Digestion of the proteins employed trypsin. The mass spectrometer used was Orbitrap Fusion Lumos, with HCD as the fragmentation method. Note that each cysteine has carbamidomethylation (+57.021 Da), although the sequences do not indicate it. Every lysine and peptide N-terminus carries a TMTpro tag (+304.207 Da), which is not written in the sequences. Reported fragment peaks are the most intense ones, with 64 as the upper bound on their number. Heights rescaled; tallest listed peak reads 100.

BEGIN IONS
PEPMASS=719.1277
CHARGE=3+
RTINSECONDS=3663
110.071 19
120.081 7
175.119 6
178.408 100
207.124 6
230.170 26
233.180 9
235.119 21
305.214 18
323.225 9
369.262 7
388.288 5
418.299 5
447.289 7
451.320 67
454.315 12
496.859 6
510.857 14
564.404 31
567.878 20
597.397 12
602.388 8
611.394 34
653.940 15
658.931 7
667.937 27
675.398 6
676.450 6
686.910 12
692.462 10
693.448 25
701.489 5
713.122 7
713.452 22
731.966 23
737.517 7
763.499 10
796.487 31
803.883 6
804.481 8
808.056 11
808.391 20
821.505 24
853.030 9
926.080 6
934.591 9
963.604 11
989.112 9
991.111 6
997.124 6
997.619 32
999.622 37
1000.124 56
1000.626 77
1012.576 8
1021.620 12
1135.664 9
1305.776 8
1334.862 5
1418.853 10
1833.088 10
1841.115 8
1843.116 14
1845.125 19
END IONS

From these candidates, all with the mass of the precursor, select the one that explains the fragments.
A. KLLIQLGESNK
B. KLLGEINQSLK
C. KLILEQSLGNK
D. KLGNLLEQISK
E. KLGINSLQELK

Best fit: E

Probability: 99%
Identified fragments: cleaved tag = 305.21, b1²⁺ = 369.26, y1 = 451.32, b3²⁺ = 454.32, b4²⁺ = 510.86, y2 = 564.40, b5²⁺ = 567.88, b6-H2O²⁺ = 602.39, b6²⁺ = 611.39, b7-H2O²⁺ = 658.93, b7²⁺ = 667.94, y3 = 693.45, p-H2O³⁺ = 713.12, p-NH3³⁺ = 713.45, b8²⁺ = 731.97, b1 = 737.52, b9²⁺ = 796.49, y4-NH3 = 804.48, y4 = 821.51, b10²⁺ = 853.03, y5 = 934.59, y6 = 1021.62, y7 = 1135.66, y9 = 1305.78, b7 = 1334.86, y10 = 1418.85